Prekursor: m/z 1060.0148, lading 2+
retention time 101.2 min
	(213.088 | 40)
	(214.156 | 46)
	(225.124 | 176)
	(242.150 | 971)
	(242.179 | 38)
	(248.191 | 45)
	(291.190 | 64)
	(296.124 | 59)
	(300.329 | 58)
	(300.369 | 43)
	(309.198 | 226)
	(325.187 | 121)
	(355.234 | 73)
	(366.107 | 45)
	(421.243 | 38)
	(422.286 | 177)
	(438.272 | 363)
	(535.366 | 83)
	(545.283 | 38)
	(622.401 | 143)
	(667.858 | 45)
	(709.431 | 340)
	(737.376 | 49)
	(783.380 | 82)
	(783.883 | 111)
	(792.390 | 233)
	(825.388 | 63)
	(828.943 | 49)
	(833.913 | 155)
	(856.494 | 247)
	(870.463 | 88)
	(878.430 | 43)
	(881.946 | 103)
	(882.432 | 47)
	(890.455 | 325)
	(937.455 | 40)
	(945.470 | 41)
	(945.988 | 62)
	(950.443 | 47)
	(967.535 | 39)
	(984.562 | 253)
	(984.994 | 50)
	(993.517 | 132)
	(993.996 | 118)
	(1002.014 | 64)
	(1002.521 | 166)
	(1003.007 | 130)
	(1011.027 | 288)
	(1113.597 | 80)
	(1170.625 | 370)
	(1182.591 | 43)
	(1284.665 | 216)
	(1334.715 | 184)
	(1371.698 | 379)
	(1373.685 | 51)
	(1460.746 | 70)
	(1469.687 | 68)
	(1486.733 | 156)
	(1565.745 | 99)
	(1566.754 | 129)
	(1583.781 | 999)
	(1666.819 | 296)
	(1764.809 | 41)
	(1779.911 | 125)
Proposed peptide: LQIT[+79.9663]PDSNGEQFSSLIQR[+6.0201] [99%]
Molecular formula: C81[13C]6H142N25O34P
Calculated mass: 2118.0090 Da
Mass error: +2.9 ppm
Share of listed intensity explained: 78%
Bonds covered: 15 of 17
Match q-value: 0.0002
Organism: Homo sapiens
Observed mass: 2118.015 Da
Residues whose order the peaks leave open: L1-Q2, Q17-R18
Interpreted peaks: 213.088 = int(PD); 214.156 = a2; 225.124 = b2-NH3; 242.150 = b2; 291.190 = y2-H2O; 309.198 = y2; 355.234 = b3; 422.286 = y3; 438.272 = b4-H3PO4; 535.366 = y4; 622.401 = y5; 709.431 = y6; 737.376 = b7-H3PO4; 783.380 = y14-H2O²⁺; 783.883 = y14-NH3²⁺; 792.390 = y14²⁺; 833.913 = y15-H3PO4²⁺; 856.494 = y7; 890.455 = y16-H3PO4²⁺; 967.535 = y8-NH3; 984.562 = y8; 1011.027 = parent-H3PO4²⁺; 1113.597 = y9; 1170.625 = y10; 1284.665 = y11; 1371.698 = y12; 1469.687 = y13-NH3; 1486.733 = y13; 1565.745 = y14-H2O; 1566.754 = y14-NH3; 1583.781 = y14; 1666.819 = y15-H3PO4; 1764.809 = y15; 1779.911 = y16-H3PO4

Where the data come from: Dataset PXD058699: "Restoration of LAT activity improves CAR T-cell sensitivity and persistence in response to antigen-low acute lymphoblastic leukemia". Origin (species): Homo sapiens. Experimental condition: strain: Jurkat (CD22BBz CAR clone) co-incubated with NALM6; material: cells; time: 15 min co-incubation; extract: phosphopeptides (TiO2 and Fe-NTA enrichment); fraction: high pH fraction 6. The protease here was trypsin. Which instrument and fragmentation? Q Exactive HF-X and HCD.